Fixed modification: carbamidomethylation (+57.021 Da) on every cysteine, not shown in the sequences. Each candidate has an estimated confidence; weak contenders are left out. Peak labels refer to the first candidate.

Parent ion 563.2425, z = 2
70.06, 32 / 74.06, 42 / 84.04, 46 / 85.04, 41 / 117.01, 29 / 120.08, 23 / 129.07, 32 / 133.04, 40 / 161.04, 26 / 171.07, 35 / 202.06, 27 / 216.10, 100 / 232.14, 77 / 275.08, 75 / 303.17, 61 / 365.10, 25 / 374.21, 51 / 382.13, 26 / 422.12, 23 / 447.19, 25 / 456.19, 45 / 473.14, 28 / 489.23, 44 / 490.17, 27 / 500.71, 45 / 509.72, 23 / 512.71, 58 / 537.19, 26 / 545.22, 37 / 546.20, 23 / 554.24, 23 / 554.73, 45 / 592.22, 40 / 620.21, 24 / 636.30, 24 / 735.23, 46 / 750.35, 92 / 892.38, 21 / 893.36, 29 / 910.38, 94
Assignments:
y2 232.14
y3 303.17
y4 374.21
y5 489.23
y6 636.30
y7 750.35
y8 910.38
y9 2+ 512.71
b2 216.10
b4 490.17
y8-H2O 892.38
y8-NH3 893.36
y8-NH3 2+ 447.19
b4-NH3 473.14
b5-NH3 620.21
b6-NH3 735.23
precursor-H2O 2+ 554.24
precursor-NH3 2+ 554.73
AG internal 129.07
immonium F 120.08
immonium C(cam) 133.04
Potential peptides:
1. TNCNFDAAGR	high, 99%
Modifications: only the fixed ones
Molecular formula: C44H68N16O17S
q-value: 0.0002
Protein match: Osmotin (V5XVK5)
Location: 62-71
Precursor neutral mass: 1124.470 Da

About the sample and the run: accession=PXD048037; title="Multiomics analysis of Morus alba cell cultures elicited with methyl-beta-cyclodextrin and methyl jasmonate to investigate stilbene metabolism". Derived from Morus alba. The enzyme used for digestion was trypsin. Instrument used: 6550 iFunnel Q-TOF LC/MS. Fragmentation used: CID.